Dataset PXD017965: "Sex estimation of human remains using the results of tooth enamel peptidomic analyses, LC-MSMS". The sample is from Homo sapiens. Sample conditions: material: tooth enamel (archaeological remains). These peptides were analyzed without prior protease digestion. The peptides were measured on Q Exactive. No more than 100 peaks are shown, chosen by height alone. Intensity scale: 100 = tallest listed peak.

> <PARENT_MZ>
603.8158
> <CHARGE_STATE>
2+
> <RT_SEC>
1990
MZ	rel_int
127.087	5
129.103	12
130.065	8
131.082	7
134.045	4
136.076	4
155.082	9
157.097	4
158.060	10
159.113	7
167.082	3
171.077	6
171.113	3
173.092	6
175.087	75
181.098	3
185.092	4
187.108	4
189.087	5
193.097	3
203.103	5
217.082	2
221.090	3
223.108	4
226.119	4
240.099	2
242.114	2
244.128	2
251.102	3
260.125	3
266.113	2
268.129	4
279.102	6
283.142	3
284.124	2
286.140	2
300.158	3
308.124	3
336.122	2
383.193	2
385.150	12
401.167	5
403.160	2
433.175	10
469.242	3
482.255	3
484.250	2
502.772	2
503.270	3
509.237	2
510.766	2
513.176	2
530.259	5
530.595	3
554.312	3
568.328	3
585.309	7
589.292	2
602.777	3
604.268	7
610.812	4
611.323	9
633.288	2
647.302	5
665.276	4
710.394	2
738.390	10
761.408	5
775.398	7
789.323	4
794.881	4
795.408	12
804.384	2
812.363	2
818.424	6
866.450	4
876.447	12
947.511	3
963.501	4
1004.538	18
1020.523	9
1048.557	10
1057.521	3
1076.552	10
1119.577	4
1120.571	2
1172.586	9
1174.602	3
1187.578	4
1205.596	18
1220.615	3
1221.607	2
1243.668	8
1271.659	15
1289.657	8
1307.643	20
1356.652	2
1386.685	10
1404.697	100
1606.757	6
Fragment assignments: 203.103 (y2), 260.125 (y3), 738.390 (y8), 795.408 (y9), 866.450 (y10), 963.501 (y11), 482.255 (y11^2), 1020.523 (y12), 510.766 (y12^2), 187.108 (b2), 244.128 (b3), 469.242 (b6), 947.511 (b11), 1004.538 (b12), 502.772 (b12^2), 185.092 (y2-H2O), 242.114 (y3-H2O), 226.119 (b3-H2O), 761.408 (b9-H2O), 159.113 (a2)
Ranking:
* SVGPAGPRGPAGPS [0.99]
Modifications: none
Bonds covered: 7 of 13
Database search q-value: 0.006
Precursor neutral mass: 1205.617 Da
Order not shown by the fragments: S1-V2, P7-A11, P13-S14